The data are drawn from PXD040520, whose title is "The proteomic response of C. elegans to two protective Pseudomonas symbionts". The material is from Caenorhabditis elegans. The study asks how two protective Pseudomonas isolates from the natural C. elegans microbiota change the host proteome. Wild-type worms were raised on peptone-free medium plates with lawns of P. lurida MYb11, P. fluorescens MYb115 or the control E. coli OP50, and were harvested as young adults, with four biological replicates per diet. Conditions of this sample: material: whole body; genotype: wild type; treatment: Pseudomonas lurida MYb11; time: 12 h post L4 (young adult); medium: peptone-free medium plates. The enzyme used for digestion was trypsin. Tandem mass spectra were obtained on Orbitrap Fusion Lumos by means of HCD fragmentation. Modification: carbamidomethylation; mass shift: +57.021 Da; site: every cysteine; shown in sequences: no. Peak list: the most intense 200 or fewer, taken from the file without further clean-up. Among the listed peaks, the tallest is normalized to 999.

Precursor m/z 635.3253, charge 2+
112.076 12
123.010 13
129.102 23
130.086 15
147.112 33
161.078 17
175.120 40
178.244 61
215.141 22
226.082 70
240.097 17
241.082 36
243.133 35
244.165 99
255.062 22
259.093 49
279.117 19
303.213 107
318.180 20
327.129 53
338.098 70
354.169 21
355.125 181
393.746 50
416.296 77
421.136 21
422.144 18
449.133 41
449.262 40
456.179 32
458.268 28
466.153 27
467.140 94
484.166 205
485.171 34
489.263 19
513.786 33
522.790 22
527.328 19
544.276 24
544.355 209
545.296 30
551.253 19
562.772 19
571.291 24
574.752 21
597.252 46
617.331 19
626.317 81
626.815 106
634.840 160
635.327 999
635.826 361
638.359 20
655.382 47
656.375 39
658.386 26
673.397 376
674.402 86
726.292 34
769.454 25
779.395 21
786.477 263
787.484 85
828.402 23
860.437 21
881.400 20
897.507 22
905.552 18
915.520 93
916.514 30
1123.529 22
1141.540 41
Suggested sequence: (-17.03)-QNEELEQIRK
Certainty: 0.99
Mods: cyclisation to pyroglutamate on the N-terminus
Formula: C53H88N16O20
Calculated mass: 1268.6361 Da
Precursor error: -0.0 ppm
Explained intensity: 81%
From protein: Troponin T (mup-2, Q27371)
Residues: 346-355
Species: Caenorhabditis elegans
Measured neutral mass: 1268.636 Da
Marked peaks:
m/z 635.327: precursor++
m/z 673.397: y5
m/z 635.826: precursor++ isotope
m/z 786.477: y6
m/z 544.355: y4
m/z 484.166: b4
m/z 355.125: b3
m/z 303.213: y2
m/z 626.815: precursor-NH3++
m/z 467.140: b4-NH3
m/z 915.520: y7
m/z 674.402: y5 isotope
m/z 787.484: y6 isotope
m/z 626.317: precursor-H2O++
m/z 416.296: y3
m/z 338.098: b3-NH3
m/z 226.082: b2
m/z 327.129: a3
m/z 393.746: y6++
m/z 259.093: int EE
m/z 655.382: y5-H2O
m/z 597.252: b5
m/z 449.262: y7-H2O++
m/z 656.375: y5-NH3
m/z 241.082: int EE-H2O
m/z 243.133: int EL
m/z 726.292: b6
m/z 485.171: b4 isotope
m/z 147.112: y1
m/z 513.786: y8-H2O++
m/z 458.268: y7++
m/z 466.153: b4-H2O
m/z 769.454: y6-NH3
m/z 571.291: y9-NH3++
m/z 129.102: y1-H2O
m/z 897.507: y7-H2O
m/z 215.141: int EL-CO
m/z 1123.529: b9
m/z 522.790: y8++
m/z 527.328: y4-NH3
m/z 130.086: y1-NH3